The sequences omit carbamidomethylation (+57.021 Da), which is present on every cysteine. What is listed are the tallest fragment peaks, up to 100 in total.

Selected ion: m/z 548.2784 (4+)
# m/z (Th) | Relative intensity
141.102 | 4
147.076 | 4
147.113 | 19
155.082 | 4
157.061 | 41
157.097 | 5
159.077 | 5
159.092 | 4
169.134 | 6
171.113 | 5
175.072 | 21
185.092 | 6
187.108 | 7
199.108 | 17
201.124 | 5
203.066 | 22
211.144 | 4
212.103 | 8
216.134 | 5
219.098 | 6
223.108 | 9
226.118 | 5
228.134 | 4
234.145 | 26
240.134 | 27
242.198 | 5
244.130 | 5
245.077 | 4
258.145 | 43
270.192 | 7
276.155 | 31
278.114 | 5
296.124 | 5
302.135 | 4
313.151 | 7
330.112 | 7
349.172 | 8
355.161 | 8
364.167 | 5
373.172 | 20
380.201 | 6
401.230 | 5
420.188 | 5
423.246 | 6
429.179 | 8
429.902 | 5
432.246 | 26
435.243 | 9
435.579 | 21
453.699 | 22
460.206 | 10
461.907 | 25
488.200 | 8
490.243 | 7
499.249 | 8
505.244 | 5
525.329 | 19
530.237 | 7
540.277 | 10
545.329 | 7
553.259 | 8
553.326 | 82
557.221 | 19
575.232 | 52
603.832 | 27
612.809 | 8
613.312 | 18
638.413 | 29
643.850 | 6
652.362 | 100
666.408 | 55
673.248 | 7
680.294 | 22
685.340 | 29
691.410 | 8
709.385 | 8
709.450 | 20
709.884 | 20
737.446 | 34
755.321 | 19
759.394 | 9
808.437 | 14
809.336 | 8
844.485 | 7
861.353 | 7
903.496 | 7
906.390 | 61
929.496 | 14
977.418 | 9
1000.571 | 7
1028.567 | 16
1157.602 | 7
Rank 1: SDEKDPTNPFRFPNIGVEK
Estimated probability: 0.99
Mods: none
Formula: C97H148N26O32
Error: +4.2 ppm
Intensity explained: 36%
Backbone bonds with an ion: 11 of 18
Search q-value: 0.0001
Protein: Disintegrin and metalloproteinase domain-containing protein 10 (Adam10, O35598)
Measured neutral mass: 2189.084 Da
What each peak is: 147.113 [y1] | 276.155 [y2] | 432.246 [y4] | 545.329 [y5] | 903.496 [y8] | 603.832 [y10 2+] | 652.362 [y11 2+] | 435.243 [y11 3+] | 709.385 [y12 2+] | 808.437 [y14 2+] | 203.066 [b2] | 460.206 [b4] | 575.232 [b5] | 258.145 [y2-H2O] | 643.850 [y11-NH3 2+] | 557.221 [b5-H2O] | 755.321 [b7-H2O] | 175.072 [a2] | 313.151 [internal-PTN] | 355.161 [internal-DEK-H2O] | 373.172 [internal-DEK] | 401.230 [internal-PFR] | 488.200 [internal-DEKD] | 759.394 [internal-PFRFPN]

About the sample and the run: Enzyme field: none; sample not digested. The experiment used Q Exactive as its mass spectrometer.